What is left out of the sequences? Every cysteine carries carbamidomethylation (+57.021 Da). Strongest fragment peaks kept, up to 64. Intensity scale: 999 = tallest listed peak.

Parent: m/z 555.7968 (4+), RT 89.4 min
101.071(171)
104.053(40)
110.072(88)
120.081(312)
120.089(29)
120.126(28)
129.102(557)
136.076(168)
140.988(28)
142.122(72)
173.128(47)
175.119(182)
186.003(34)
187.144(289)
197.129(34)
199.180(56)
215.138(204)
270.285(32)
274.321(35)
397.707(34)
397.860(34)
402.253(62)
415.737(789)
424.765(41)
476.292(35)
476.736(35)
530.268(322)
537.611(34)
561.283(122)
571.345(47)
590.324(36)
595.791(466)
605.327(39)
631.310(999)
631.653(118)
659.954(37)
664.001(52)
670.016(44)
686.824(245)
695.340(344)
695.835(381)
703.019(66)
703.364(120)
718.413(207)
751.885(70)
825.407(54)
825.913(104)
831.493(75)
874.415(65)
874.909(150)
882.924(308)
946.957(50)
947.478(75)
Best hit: ITLKDFLQAMNDIRPSAMR
How sure: almost certain, 99%
Mods: none
Chemical formula: C96H162N28O28S2
Calculated mass: 2219.1555 Da
Precursor error: +1.2 ppm
From protein: ATPase family gene 2 protein homolog A (AFG2A, Q8NB90)
Location: 597-615
Order not fixed by the main ion series: I1-T2, N11-D12, I13-R14, P15-M18
Peak labels: 631.310 [y11 2+] | 415.737 [y7 2+] | 595.791 [y10 2+] | 695.835 [y12 2+ isotope] | 695.340 [y12 2+] | 530.268 [y9 2+] | 120.081 [immonium F] | 882.924 [y15 2+] | 187.144 [a2] | 686.824 [y12-NH3 2+] | 718.413 [b6] | 215.138 [b2] | 175.119 [y1] | 101.071 [immonium Q] | 561.283 [y5] | 631.653 [y16 3+] | 825.913 [y14 2+ isotope] | 831.493 [b7] | 751.885 [y13 2+] | 874.415 [y15-NH3 2+] | 825.407 [y14 2+] | 571.345 [b5] | 104.053 [immonium M] | 197.129 [b2-H2O]

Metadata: Source organism: Homo sapiens. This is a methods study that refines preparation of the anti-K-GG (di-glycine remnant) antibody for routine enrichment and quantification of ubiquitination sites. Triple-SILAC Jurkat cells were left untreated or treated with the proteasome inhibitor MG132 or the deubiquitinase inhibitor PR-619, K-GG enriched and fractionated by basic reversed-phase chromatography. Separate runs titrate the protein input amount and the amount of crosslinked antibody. Conditions of this sample: extract: K-GG peptide immunoprecipitation; dose: 15 mg protein input. Enzyme used for proteolysis: trypsin. Fragmentation by HCD.